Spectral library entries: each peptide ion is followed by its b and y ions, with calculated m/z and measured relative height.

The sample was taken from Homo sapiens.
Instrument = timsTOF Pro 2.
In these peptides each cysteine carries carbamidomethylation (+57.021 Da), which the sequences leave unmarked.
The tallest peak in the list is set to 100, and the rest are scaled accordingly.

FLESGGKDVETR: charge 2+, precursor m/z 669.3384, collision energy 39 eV
  (261.1598 100%) <b2>
  (276.1666 67%) <y2>
  (390.2024 58%) <b3>
  (405.2092 90%) <y3>
  (477.2344 69%) <b4>
  (504.2776 33%) <y4>
  (534.2559 48%) <b5>
  (591.2773 51%) <b6>
  (619.3046 44%) <y5>
  (747.3995 23%) <y6>
  (804.4210 96%) <y7>
  (834.3992 33%) <b8>
  (861.4424 71%) <y8>
  (933.4677 66%) <b9>
  (948.4745 72%) <y9>
  (1062.5103 47%) <b10>
  (1077.5171 60%) <y10>
  (1190.6012 55%) <y11>

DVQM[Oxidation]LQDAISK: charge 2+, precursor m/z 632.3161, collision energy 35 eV
  (343.1612 42%) <b3>
  (347.2289 64%) <y3>
  (418.2660 6%) <y4>
  (490.1966 40%) <b4>
  (533.2930 54%) <y5>
  (603.2807 53%) <b5>
  (661.3515 71%) <y6>
  (731.3392 58%) <b6>
  (774.4356 100%) <y7>
  (917.4033 42%) <b8>
  (921.4710 62%) <y8>
  (1049.5295 40%) <y9>
  (1148.5980 34%) <y10>

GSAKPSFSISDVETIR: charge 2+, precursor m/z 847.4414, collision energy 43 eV
  (441.2456 40%) <b5>
  (675.3461 100%) <b7>
  (732.3887 99%) <y6>
  (1019.5367 62%) <y9>
  (1305.6321 63%) <b13>
  (1350.6899 57%) <y12>